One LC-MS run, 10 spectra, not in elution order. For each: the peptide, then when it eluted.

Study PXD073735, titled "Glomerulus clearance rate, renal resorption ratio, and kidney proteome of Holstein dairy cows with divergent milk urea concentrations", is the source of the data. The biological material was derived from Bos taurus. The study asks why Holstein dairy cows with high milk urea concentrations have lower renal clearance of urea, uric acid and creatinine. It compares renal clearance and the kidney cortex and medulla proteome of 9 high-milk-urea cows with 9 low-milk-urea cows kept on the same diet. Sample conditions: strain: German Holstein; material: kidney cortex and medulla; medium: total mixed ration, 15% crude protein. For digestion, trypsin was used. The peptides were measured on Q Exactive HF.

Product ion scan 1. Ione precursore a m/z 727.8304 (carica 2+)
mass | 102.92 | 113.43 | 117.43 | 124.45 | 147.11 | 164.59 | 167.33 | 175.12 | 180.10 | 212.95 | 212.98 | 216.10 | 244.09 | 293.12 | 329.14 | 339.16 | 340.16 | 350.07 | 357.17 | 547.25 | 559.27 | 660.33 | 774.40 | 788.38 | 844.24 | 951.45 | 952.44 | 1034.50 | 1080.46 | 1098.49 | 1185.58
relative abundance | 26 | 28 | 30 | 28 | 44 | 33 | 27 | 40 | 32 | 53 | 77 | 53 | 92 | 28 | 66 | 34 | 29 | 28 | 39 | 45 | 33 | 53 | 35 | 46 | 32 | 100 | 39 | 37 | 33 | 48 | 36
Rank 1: NELM(+15.99)YQLEQDR
Reliability: secure, 99%
Fragment assignments: y7 951.45; b2 244.09; y5 660.33; a2 216.10; y8 1098.49; y6 788.38; y4 547.25; y1 175.12; b3 357.17; b3-H2O 339.16; y8-H2O 1080.46
Recorded at 40.4 min

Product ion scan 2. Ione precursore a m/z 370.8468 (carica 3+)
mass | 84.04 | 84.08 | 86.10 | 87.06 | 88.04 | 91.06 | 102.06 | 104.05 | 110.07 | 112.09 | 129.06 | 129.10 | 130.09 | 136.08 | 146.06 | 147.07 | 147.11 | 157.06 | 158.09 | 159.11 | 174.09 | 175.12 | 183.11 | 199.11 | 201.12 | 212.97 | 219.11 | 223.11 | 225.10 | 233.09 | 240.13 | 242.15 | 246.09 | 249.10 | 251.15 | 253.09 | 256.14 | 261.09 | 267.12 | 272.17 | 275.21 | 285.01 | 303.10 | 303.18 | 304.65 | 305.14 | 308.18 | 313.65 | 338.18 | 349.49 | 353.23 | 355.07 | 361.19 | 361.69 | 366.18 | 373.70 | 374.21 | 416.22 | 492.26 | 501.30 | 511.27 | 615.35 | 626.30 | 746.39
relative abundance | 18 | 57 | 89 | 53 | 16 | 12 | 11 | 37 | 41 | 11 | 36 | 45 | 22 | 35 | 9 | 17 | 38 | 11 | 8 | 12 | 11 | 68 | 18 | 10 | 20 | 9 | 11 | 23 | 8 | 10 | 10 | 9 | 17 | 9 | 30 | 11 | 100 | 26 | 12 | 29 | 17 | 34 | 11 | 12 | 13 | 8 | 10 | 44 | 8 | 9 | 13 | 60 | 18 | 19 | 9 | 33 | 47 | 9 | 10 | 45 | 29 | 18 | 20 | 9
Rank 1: NSYMNPEKK
Reliability: secure, 99%
Fragment assignments: immonium K-NH3 84.08; a1 87.06; y4 501.30; y1-H2O 129.10; y1 147.11; immonium M 104.05; immonium Y 136.08; y6 2+ 373.70; y4 2+ 251.15; y1-NH3 130.09; y5 615.35; immonium E-H2O 84.04; y2 275.21; a2 174.09; immonium E 102.06; y5 2+ 308.18; y6 746.39; y4-H2O 2+ 242.15
Recorded at 11.2 min

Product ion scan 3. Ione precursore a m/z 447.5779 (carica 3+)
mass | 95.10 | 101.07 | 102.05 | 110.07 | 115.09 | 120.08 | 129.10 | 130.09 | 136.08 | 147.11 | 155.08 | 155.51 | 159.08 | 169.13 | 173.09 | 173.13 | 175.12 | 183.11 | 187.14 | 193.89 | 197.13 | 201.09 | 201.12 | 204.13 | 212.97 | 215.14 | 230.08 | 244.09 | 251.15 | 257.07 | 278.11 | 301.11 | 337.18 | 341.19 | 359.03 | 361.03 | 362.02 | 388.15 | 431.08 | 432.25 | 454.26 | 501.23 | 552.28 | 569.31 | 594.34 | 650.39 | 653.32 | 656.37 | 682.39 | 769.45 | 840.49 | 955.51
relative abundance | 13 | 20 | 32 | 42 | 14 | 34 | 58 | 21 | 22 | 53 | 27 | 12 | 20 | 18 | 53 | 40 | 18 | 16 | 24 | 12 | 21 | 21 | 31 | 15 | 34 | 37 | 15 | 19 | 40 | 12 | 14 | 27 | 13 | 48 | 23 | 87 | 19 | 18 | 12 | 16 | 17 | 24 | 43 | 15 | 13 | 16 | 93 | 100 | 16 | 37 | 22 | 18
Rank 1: LSANDAITTLHGK
Reliability: secure, 99%
Fragment assignments: y6 656.37; y1-H2O 129.10; y1 147.11; y3 341.19; immonium H 110.07; a2 173.13; y7 769.45; b2 201.12; internal AND 301.11; b5 501.23; y8 840.49; y1-NH3 130.09; internal SAND 388.15; y9 955.51; b2-H2O 183.11; y2 204.13; b11 2+ 569.31
Recorded at 41.7 min

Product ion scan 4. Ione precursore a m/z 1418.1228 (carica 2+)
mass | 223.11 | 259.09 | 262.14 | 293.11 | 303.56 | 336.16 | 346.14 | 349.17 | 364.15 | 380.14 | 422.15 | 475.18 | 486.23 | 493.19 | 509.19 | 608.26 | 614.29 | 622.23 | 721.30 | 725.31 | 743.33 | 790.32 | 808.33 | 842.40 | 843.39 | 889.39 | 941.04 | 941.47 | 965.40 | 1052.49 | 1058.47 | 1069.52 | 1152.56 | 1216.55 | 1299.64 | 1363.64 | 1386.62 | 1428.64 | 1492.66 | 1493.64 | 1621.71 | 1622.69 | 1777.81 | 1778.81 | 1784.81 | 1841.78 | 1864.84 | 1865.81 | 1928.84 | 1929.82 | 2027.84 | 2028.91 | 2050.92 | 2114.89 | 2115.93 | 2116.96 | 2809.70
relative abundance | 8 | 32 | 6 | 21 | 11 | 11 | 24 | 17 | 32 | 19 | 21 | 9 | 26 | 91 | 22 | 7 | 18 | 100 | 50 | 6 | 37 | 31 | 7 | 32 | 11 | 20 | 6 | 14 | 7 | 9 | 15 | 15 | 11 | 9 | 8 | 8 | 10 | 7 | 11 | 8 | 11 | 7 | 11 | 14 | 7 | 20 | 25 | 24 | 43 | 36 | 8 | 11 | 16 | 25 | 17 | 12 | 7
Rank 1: (+42.01)-ASYEEVSVSGYEEFM(+15.99)QVVEQHSDK
Reliability: secure, 99%
Fragment assignments: b5 622.23; b4 493.19; b6 721.30; y16 1928.84; y6 743.33; y7 842.40; b3 364.15; internal EE 259.09; b7-H2O 790.32; y4 486.23; y16-CH4SO 1864.84; b3-H2O 346.14; internal SYEE 509.19; internal YE 293.11; internal YEE 422.15; b8-H2O 889.39; y15 1841.78; internal SYE 380.14; y5 614.29; y3 349.17; y18-CH4SO 2050.92; y9 1069.52; y8 941.47; y13 1621.71; b18-CH4SO 2028.91; y12 1492.66; y10-CH4SO 1152.56; a3 336.16; y10 1216.55; b4-H2O 475.18; y9-NH3 1052.49; y11 1363.64; b7 808.33; y14 1784.81; y6-H2O 725.31; y2 262.14
Recorded at 80.7 min

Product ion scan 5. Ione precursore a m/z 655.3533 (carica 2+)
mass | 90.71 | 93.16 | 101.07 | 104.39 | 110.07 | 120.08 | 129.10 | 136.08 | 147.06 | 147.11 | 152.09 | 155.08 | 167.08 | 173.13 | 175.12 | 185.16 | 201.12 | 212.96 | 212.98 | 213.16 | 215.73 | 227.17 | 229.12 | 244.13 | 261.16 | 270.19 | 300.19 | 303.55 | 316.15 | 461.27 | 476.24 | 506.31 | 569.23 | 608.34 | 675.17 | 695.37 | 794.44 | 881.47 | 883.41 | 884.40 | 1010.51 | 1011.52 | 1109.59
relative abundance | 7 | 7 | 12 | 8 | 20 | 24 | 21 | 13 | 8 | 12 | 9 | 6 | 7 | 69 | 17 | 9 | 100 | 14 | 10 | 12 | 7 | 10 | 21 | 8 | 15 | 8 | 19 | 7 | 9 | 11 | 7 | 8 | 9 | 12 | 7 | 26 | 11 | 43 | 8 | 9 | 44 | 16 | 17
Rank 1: SLVESVSFSLNK
Reliability: secure, 99%
Fragment assignments: b2 201.12; a2 173.13; y9 1010.51; y8 881.47; y6 695.37; immonium F 120.08; y1-H2O 129.10; internal VE 229.12; b3 300.19; y10 1109.59; y2 261.16; y5 608.34; y1 147.11; internal LV 213.16; y7 794.44; y4 461.27; internal VES 316.15; internal LV-CO 185.16; y2-NH3 244.13
Recorded at 61.6 min

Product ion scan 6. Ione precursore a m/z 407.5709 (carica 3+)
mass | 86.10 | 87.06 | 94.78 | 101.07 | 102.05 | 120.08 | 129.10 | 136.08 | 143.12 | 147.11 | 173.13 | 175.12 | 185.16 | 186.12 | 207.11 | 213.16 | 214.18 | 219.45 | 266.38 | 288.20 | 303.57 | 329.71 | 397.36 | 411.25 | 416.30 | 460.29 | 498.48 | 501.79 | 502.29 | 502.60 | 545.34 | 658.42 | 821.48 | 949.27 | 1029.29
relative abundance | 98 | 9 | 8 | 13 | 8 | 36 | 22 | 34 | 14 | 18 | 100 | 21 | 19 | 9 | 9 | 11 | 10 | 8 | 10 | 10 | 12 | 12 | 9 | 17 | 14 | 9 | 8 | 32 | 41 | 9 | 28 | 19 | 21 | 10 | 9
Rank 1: SLQAYLEKLR
Reliability: secure, 99%
Fragment assignments: a2 173.13; immonium L/I 86.10; y8-NH3 2+ 502.29; immonium Y 136.08; y8-H2O 2+ 501.79; y4 545.34; y1 175.12; y6 821.48; y5 658.42; y6 2+ 411.25; y3 416.30; immonium Q 101.07; y5 2+ 329.71; y2 288.20; immonium E 102.05
Recorded at 51.4 min

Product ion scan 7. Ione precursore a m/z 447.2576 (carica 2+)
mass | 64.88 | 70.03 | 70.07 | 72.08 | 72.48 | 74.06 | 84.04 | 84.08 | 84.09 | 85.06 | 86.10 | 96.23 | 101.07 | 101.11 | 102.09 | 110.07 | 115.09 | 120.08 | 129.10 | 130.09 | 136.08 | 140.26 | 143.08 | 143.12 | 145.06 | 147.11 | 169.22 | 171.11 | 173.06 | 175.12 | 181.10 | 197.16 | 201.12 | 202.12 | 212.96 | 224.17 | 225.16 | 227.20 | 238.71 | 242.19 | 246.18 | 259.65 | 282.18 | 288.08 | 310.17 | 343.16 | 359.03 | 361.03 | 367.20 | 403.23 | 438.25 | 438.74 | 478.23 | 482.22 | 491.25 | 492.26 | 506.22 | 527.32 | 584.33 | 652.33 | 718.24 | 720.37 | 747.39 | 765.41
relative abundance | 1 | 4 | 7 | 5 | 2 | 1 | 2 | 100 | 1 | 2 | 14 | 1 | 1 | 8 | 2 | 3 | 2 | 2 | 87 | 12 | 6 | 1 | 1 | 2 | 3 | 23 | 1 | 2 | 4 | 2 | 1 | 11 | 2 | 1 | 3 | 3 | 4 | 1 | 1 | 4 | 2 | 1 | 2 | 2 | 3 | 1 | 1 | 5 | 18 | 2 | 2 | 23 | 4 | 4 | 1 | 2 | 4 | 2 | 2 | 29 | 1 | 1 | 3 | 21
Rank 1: KLGLDGYK
Reliability: secure, 99%
Fragment assignments: immonium K-NH3 84.08; y1-H2O 129.10; y6 652.33; precursor-NH3 2+ 438.74; y1 147.11; y7 765.41; y3 367.20; immonium L/I 86.10; y1-NH3 130.09; a1 101.11; immonium Y 136.08; y4 482.22; b2-NH3 225.16; b2 242.19; b7 747.39; b2-H2O 224.17; y2 310.17; b5 527.32; precursor-H2O 2+ 438.25; b6 584.33; b3-NH3 282.18; internal GLDG 343.16
Recorded at 27.2 min

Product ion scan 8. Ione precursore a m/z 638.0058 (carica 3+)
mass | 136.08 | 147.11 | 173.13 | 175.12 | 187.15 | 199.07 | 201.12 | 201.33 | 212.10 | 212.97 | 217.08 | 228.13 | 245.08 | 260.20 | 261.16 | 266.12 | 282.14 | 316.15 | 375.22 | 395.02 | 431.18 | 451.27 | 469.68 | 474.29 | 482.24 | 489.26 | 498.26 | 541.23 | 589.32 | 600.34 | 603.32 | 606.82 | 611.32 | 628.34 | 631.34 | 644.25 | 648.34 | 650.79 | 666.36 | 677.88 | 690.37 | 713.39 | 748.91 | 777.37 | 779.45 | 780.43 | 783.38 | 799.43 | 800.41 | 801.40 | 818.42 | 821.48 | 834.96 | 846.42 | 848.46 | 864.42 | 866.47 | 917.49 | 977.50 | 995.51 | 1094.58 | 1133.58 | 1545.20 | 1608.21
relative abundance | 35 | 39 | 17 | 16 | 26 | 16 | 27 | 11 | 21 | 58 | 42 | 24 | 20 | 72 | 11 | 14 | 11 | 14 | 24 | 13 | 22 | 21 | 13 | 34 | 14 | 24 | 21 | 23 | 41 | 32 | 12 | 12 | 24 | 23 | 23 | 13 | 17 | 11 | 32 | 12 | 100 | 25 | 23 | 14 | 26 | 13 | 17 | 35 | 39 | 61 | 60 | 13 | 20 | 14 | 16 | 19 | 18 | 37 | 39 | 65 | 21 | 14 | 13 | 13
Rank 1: LSLHQSLSEVQTDVDIK
Reliability: secure, 99%
Fragment assignments: y6 690.37; y2 260.20; b9 995.51; y7-NH3 801.40; y7 818.42; internal SE 217.08; y5 589.32; y1 147.11; y7-H2O 800.41; b9-H2O 977.50; y8 917.49; y4 474.29; b6 666.36; b2 201.12; b7 779.45; internal VQ 228.13; y3 375.22; b9-H2O 2+ 489.26; internal TDVD 431.18; b10 1094.58; b4 451.27; b9 2+ 498.26; b8 866.47; a2 173.13; b6-H2O 648.34; internal SE-H2O 199.07; b8-H2O 848.46; internal SEV 316.15; y10 1133.58; internal HQ 266.12; b11-NH3 2+ 603.32
Recorded at 55.8 min

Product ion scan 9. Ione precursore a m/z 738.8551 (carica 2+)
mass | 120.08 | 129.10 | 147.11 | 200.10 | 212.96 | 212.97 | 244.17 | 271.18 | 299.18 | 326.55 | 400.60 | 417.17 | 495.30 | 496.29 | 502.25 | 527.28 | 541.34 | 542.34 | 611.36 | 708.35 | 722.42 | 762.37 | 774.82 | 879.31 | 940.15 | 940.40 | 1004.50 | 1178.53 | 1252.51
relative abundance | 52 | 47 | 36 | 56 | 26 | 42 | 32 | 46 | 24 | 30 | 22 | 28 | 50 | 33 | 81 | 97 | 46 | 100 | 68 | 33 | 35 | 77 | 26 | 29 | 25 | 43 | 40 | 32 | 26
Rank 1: AAGVC(+71.04)LEPYPEEK
Reliability: secure, 99%
Fragment assignments: y4 502.25; y6 762.37; b3 200.10; y1-H2O 129.10; y8 1004.50; y1 147.11; y9 1178.53
Recorded at 44.0 min

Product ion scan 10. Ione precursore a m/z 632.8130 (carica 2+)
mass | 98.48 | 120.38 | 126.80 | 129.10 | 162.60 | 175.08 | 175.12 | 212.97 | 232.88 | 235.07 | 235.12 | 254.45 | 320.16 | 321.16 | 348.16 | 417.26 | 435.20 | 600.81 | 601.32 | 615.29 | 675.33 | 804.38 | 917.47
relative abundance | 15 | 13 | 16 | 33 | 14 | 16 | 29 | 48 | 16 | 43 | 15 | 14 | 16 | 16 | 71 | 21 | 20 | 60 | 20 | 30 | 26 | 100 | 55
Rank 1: M(+15.99)SLIEEEGGKR
Reliability: secure, 99%
Fragment assignments: y7 804.38; b3 348.16; precursor-CH4SO 2+ 600.81; y8 917.47; b2 235.07; y1 175.12; y6 675.33; y4 417.26; a3 320.16
Recorded at 21.6 min